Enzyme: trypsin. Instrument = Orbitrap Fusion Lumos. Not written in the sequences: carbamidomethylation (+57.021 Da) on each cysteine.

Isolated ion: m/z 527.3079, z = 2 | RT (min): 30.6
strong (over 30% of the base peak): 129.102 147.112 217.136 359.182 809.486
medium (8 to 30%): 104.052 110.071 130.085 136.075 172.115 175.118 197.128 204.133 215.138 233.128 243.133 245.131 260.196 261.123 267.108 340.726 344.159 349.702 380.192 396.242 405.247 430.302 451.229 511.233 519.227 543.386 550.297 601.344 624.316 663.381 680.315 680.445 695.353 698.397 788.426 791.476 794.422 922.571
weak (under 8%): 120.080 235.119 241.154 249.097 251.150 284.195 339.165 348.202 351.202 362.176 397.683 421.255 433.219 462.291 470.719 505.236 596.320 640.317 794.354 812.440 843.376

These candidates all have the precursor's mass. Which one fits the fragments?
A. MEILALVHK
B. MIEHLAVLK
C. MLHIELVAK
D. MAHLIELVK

B = MIEHLAVLK. Number of matched b and y ions: 4 for A, 14 for B, 7 for C and 3 for D.

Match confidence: almost certain, 99%
Fragment assignments: a2 (217.14), y7 (809.49), y1 (147.11), y1-H2O (129.10), y1-NH3 (130.09), b6 (695.35), b7 (794.42), y6 (680.45), b2 (245.13), y4 (430.30), Imm-M (104.05), y2 (260.20), Imm-H (110.07), y5 (543.39), b5 (624.32), y6 2+ (340.73), y8 (922.57), b4 (511.23), int(EHLA) (451.23), y7-H2O 2+ (396.24), int(IEH) (380.19), y7 2+ (405.25), y7-H2O (791.48), int(EH) (267.11), int(HL) (251.15), int(EH-H2O) (249.10), int(HLAV) (421.26), a5 (596.32), int(LAV) (284.20)
Looks chimeric with: ELNPHLFGK (2+, m/z 527.79): y2 (204.13), b2 (243.13), y3 (351.20), y5 (601.34), y6 (698.40), y7 (812.44)